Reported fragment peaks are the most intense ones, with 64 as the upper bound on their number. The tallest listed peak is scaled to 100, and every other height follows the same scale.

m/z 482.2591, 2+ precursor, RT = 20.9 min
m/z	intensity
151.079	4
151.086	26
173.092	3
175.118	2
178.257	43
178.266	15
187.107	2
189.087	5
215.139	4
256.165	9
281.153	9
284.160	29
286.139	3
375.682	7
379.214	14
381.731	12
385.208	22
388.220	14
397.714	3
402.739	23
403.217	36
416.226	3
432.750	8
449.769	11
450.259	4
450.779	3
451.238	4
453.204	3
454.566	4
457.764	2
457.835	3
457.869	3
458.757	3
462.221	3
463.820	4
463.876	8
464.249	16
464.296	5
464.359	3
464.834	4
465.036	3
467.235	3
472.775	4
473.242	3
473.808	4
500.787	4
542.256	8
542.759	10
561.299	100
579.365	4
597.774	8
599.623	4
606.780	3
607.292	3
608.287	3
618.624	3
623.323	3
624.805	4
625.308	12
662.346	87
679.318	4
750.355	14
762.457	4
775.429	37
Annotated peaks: y1 +R at 175.118; y4 +TST at 464.249; y5 +P at 561.299; y5++ at 281.153; y6 +T at 662.346; y7 +I at 775.429; y7++ at 388.220; b2 +ST at 189.087; b4 +IT at 403.217; y7-H2O++ at 379.214; b3-H2O at 284.160; b4-H2O at 385.208; int TI at 215.139; int PTS at 286.139
Putative peptide: STITPTSTR 99%
Modifications: none; Chemical formula: C39H70N12O16; Calculated mass: 962.5033 Da; Mass error: +0.4 ppm; Matched intensity: 53%; Bonds covered: 5 of 8; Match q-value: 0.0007; Taxon: Homo sapiens; Precursor neutral mass: 962.504 Da; Order taken from the database: S1-T2, T6-T8

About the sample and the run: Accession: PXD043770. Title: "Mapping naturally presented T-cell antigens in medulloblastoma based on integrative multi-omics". The material is from Homo sapiens. The sample: material: brain tumor tissue; clinical group: medulloblastoma; extract: HLA class I immunoprecipitation (W6/32). The peptides went into the measurement without being digested by a protease. The peptide ions were fragmented by CID; the mass spectrometer was Orbitrap Fusion Lumos.